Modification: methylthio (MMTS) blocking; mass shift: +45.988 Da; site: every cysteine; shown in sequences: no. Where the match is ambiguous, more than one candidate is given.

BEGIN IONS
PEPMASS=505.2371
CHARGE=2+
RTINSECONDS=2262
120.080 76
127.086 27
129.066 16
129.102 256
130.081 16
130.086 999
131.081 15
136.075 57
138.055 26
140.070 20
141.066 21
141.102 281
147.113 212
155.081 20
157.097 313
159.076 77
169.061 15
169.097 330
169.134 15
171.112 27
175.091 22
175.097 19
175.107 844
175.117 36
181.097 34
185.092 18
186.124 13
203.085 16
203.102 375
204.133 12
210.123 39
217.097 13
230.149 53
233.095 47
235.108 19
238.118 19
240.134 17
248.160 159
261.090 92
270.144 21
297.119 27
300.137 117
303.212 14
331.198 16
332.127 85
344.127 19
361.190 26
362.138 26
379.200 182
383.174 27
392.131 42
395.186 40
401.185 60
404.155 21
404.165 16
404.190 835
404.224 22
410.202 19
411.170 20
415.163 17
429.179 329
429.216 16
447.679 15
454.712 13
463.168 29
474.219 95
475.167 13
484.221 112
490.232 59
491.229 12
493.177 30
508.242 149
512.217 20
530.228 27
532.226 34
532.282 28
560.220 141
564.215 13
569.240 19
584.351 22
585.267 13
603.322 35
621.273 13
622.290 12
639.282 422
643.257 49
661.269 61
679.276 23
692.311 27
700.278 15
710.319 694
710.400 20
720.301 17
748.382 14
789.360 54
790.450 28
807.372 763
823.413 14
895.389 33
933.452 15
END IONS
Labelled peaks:
- y1 +K, 147.113
- y2 +T, 248.160
- y3 +M, 379.200
- y4 +E, 508.242
- y5 +M, 639.282
- y6 +A, 710.319
- y7 +P, 807.372
- y7^2+, 404.190
- y8^2+ +T, 454.712
- b2 +TT, 203.102
- y1-H2O, 129.102
- y1-NH3, 130.086
- y2-H2O, 230.149
- y3-H2O, 361.190
- y4-H2O, 490.232
- y5-H2O, 621.273
- y6-H2O, 692.311
- y7-H2O, 789.360
- y7-H2O^2+, 395.186
- b2-H2O, 185.092
- b5-H2O, 484.221
- a2, 175.107
- int. PA-CO, 141.102
- int. PA, 169.097
- int. AM-CO, 175.091
- int. AM, 203.085
- int. MT, 233.095
- int. ME, 261.090
- int. TPA, 270.144
- int. PAM, 300.137
- int. AME, 332.127
- int. EMT-H2O, 344.127
- int. EMT, 362.138
- int. MEM, 392.131
- int. TPAM, 401.185
- int. PAME, 429.179
- int. AMEM, 463.168
- int. MEMT, 493.177
- int. PAMEM, 560.220
- int. PAMEMT, 661.269
Interpretation: TTPAMEMTK
Probability correct: 99%
Other possibilities: none
Error: -2.3 ppm
Precursor neutral mass: 1008.460 Da
Order not shown by the fragments: none

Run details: Organism(s): Marchantia polymorpha. Peptides were produced with trypsin as the protease. Fragmentation was carried out by HCD, with Orbitrap Exploris 480 as the instrument.